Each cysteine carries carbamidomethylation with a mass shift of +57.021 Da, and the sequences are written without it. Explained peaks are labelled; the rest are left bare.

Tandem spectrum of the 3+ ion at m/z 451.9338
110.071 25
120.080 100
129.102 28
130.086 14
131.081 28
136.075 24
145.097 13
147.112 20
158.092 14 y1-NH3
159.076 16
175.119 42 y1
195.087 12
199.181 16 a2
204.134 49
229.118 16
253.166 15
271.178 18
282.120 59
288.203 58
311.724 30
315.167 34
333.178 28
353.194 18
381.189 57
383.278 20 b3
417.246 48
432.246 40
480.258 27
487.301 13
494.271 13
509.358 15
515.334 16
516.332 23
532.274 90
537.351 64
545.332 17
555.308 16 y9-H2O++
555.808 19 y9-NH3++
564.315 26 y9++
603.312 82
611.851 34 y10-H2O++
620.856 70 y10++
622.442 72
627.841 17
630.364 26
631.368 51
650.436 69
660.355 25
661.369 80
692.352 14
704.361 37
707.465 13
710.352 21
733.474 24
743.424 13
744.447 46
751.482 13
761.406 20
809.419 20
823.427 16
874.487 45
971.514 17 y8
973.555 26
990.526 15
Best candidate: LIRRTGQAPWR [90%]
Bonds covered: 4 of 10 | Taxon: Toxoplasma gondii | Measured neutral mass: 1352.780 Da | Stretches of unproven order: R4-W10

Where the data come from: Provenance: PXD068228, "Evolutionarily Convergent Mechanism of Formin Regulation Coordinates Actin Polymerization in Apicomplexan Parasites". Taxonomy: Toxoplasma gondii ME49. Recorded for this sample: strain: ME49; extract: in-gel tryptic digest. Peptides were generated by digestion with trypsin. Spectrometer: Orbitrap Eclipse.